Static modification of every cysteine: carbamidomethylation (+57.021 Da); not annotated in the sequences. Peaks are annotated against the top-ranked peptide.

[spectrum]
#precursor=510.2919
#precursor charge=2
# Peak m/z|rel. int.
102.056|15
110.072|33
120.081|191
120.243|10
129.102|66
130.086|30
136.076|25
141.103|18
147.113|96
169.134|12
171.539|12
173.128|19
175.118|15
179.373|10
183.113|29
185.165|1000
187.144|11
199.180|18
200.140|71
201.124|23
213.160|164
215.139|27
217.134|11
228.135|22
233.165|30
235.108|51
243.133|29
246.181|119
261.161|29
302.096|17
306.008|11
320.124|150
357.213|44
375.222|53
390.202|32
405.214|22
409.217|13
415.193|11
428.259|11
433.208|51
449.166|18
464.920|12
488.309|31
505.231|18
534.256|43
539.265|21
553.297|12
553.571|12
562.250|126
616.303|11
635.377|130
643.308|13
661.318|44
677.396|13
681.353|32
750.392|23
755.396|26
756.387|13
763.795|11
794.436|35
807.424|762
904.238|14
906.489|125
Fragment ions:
- 147.113: y_1 +K
- 246.181: y_2 +V
- 375.222: y_3 +E
- 488.309: y_4 +L
- 635.377: y_5 +F
- 807.424: y_7 +GD
- 906.489: y_8 +V
- 213.160: b_2 +LV
- 129.102: y_1-H2O
- 130.086: y_1-NH3
- 357.213: y_3-H2O
- 756.387: b_7-H2O
- 185.165: a_2
- 215.139: int LE-CO
- 233.165: int FL-CO
- 243.133: int LE
- 261.161: int FL
- 320.124: int GDF
- 390.202: int FLE
- 433.208: int GDFL
- 505.231: int DFLE
- 102.056: immonium E
- 120.081: immonium F
Best candidate: LVGDFLEVK
Match probability: 0.99
Alternative assignments: -
Modified residues: none | Molecular formula: C48H78N10O14 | Monoisotopic mass: 1018.5699 Da | Share of listed intensity explained: 77% | From protein: Lysine--tRNA ligase isoform X1 (kars1, A0AC58FXH6) | Location: 460-468 | Organism: Danio rerio | Residues whose order the peaks leave open: G3-D4

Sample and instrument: Source organism: Danio rerio. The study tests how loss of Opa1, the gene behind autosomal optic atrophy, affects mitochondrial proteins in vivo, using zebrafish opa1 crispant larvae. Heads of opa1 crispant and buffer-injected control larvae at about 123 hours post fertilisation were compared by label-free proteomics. The sample: material: larval heads. Digest: trypsin. What were the spectra measured on? Q Exactive. Fragment peaks have been charge-reduced to 1+ wherever their charge could be determined.